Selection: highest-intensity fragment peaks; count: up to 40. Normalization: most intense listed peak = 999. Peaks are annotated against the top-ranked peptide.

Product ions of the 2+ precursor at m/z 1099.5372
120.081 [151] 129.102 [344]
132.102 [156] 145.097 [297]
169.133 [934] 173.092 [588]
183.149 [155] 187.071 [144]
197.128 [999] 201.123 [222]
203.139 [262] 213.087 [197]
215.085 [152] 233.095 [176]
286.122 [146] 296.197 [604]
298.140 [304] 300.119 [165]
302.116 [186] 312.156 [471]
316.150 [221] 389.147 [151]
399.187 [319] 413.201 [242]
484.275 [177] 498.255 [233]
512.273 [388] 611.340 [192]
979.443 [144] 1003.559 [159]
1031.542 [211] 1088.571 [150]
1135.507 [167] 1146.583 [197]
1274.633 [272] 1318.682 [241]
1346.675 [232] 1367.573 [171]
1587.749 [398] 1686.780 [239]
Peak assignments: y1 +L at 132.102, y2 +A at 203.139, y15 at 1587.749, y16 +V at 1686.780, b2 +IS at 201.123, b3 +D at 316.150, b4 +P at 413.201, b5 +V at 512.273, b6 +V at 611.340, b10 at 1146.583, b12 +TV at 1346.675, b3-H2O at 298.140, a5 at 484.275, int. PVV at 296.197, int. SDP at 300.119, int. DPV at 312.156, int. SDPV at 399.187
Best match: ISDPVVSYRETVGGESSMTAL (strong, 90%)
Chemical formula: C93H152N24O35S | Monoisotopic mass: 2197.0573 Da | Mass error: +1.2 ppm | Matched intensity: 43% | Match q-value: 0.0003 | Measured neutral mass: 2197.060 Da | Specificity: one end was not made by the enzyme | Stretches of unproven order: I1-S2, S7-E10, T11-V12, G13-T19

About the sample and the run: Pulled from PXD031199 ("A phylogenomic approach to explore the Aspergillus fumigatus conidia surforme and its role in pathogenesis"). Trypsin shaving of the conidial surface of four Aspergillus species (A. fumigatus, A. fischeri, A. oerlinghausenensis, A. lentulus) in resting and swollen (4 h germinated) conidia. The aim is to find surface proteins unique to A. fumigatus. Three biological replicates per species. The sample: material: conidial surface peptides (trypsin shaving); medium: potato dextrose agar. The peptides come from proteins digested with trypsin. For these measurements the instrument was Q Exactive HF.